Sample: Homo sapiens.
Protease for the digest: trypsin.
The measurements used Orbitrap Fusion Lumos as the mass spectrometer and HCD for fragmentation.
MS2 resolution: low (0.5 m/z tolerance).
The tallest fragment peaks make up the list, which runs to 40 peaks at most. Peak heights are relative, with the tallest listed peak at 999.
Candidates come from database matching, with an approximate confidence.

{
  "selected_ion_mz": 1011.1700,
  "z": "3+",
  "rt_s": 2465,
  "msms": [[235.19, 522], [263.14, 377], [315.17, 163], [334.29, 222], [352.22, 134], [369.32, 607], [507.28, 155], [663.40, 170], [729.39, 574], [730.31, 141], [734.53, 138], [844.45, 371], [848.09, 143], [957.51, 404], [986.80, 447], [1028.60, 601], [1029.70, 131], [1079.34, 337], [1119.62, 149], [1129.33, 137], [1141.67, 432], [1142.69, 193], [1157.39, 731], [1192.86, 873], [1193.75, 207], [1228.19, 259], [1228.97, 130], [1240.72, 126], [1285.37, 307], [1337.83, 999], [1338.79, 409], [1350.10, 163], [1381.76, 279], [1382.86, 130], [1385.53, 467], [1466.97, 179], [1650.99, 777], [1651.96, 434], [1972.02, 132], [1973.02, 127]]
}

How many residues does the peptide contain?
Length: 29 residues.

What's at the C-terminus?
The residue is arginine (R).

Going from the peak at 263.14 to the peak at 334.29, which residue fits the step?
The gap equals 71.15 and corresponds to alanine (A), which has a residue mass of 71.04.

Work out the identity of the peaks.
235.19 = a2+, 263.14 = b2+, 334.29 = b3+, 352.22 = y3-NH3+, 369.32 = y3+, 729.39 = y6+, 730.31 = y6+ isotope, 844.45 = y7+, 848.09 = b17++, 957.51 = y8+, 986.80 = y18++, 1028.60 = y9+, 1029.70 = y9+ isotope, 1079.34 = y20++, 1119.62 = y21-H2O++, 1141.67 = y10+, 1142.69 = y10+ isotope, 1157.39 = y22++, 1192.86 = y23++, 1228.19 = y24++, 1240.72 = y11+, 1285.37 = y25++, 1337.83 = y12+, 1338.79 = y12+ isotope, 1350.10 = y26++, 1381.76 = b14+, 1382.86 = b14+ isotope, 1385.53 = y27++, 1466.97 = y28++, 1650.99 = y15+, 1651.96 = y15+ isotope, 1972.02 = y18+, 1973.02 = y18+ isotope

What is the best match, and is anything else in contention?
1. VYAENAAGVGKPSHPSEPVLAIDAC[Carbamidomethyl]EPPR [99%]

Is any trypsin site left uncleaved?
No site was missed.

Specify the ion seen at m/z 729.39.
m/z 729.39 represents y6+, namely the last 6 residues (ACEPPR), charge 1+.